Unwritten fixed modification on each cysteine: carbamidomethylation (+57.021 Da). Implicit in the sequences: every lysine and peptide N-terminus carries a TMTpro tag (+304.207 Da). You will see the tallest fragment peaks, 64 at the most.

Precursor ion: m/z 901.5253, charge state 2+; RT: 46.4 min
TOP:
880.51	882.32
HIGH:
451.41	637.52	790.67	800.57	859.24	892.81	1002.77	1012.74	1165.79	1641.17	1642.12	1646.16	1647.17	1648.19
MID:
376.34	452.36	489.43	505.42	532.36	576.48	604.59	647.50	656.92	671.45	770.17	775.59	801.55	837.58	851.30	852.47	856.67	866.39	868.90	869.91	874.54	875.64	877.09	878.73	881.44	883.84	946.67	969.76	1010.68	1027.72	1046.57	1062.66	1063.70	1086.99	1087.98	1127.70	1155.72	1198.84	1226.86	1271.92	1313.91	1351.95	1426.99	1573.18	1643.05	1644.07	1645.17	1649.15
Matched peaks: {"b1": 376.34, "y1": 451.41, "y1 isotope": 452.36, "b2": 489.43, "b3": 576.48, "y3": 637.52, "b4": 647.50, "b5": 775.59, "y4": 800.57, "y4 isotope": 801.55, "precursor-H2O(2+)": 892.81, "b7": 1002.77, "y6-NH3": 1010.68, "y6": 1027.72, "y7": 1155.72, "b8": 1165.79, "y8": 1226.86, "y9": 1313.91, "b10": 1351.95, "y10": 1426.99}
First choice: AISAQQVYGEK [99%]
Theoretical neutral mass: 1801.0231 Da
Precursor mass error: +7.2 ppm
Explained intensity: 32%
Bond coverage: 8 of 10
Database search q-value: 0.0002
Taxon: Homo sapiens
Neutral mass: 1801.036 Da

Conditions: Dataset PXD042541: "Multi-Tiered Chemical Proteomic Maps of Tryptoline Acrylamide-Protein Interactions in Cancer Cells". The sample under study is from Homo sapiens. Recorded for this sample: strain: Ramos; material: cells. Digestion of the proteins employed trypsin. Acquired with CID fragmentation. Fragment tolerance: 0.5 m/z.